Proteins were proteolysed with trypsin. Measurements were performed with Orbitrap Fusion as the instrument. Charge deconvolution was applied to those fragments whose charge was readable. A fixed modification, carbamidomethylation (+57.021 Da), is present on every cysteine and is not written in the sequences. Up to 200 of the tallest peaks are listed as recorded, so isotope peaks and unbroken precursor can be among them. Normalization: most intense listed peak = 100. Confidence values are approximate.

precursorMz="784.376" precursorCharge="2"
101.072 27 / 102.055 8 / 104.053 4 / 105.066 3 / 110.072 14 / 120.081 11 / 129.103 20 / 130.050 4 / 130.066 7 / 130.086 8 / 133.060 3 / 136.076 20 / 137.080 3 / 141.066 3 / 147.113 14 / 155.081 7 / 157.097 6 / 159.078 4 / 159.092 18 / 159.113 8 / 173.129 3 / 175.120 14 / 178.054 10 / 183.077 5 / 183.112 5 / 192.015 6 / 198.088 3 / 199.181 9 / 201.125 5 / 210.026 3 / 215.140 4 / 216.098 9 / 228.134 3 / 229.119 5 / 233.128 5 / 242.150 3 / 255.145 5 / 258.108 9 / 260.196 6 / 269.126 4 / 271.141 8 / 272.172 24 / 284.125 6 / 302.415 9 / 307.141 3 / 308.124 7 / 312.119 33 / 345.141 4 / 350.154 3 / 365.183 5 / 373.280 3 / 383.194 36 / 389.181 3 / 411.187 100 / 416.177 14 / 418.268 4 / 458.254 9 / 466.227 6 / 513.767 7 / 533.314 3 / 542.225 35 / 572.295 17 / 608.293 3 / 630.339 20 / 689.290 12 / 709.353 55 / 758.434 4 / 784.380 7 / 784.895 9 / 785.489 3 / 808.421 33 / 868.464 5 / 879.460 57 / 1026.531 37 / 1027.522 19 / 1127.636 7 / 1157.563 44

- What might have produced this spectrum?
  [-17.0265]-QAEVMFAVHNWPR
Posterior probability: 99%

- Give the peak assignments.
  101.072: imm Q | 102.055: imm E | 104.053: imm M | 110.072: imm H | 120.081: imm F | 155.081: a2+ | 159.092: imm W | 175.120: y1+ | 183.077: b2+ | 201.125: int EV-CO | 229.119: int EV | 255.145: y2-NH3+ | 272.172: y2+ | 284.125: a3+ | 312.119: b3+ | 350.154: int MFA | 383.194: a4+ | 411.187: b4+ | 458.254: y3+ | 513.767: y8++ | 542.225: b5+ | 572.295: y4+ | 689.290: b6+ | 709.353: y5+ | 784.380: precursor++ | 808.421: y6+ | 879.460: y7+ | 1026.531: y8+ | 1157.563: y9+

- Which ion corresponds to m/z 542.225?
  m/z 542.225 is identified as b5+, representing the first 5 residues (QAEVM), charge 1+.

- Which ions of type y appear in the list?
  y1, y2, y3, y4, y5, y6, y7, y8 and y9.

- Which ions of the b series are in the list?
  b2, b3, b4, b5 and b6.